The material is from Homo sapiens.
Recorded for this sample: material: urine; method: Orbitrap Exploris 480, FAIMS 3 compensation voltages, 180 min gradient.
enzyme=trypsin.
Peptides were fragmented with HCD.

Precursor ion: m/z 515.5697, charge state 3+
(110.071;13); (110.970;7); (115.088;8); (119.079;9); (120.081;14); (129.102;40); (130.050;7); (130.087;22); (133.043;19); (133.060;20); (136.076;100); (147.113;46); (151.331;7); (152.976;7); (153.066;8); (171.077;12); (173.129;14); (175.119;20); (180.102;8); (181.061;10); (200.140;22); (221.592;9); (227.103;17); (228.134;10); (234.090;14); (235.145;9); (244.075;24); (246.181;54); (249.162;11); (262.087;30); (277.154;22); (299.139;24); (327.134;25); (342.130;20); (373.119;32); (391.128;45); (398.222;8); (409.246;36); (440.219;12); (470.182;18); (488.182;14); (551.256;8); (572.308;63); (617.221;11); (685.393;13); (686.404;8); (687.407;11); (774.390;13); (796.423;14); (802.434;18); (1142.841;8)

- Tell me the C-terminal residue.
  That is lysine (K).

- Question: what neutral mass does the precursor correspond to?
  1543.687 Da, the result of (m/z minus 1.00728) times 3.

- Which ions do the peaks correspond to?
  147.113 y1, 246.181 y2, 409.246 y3, 572.308 y4, 685.393 y5, 262.087 b2, 391.128 b3, 488.182 b4, 617.221 b5, 129.102 y1-H2O, 130.087 y1-NH3, 796.423 y6-NH3, 244.075 b2-H2O, 373.119 b3-H2O, 133.043 a1, 234.090 a2, 227.103 internal EP, 249.162 internal LY-CO, 277.154 internal LY, 299.139 internal YY-CO, 327.134 internal YY, 342.130 internal PED, 440.219 internal LYY, 136.076 immonium Y

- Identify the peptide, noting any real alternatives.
  #1 C(cam)TEPEDQLYYVK	0.99

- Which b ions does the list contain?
  b2, b3, b4 and b5.

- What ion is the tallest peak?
  The ion observed at m/z 136.076 is immonium Y. It represents the immonium ion of tyrosine.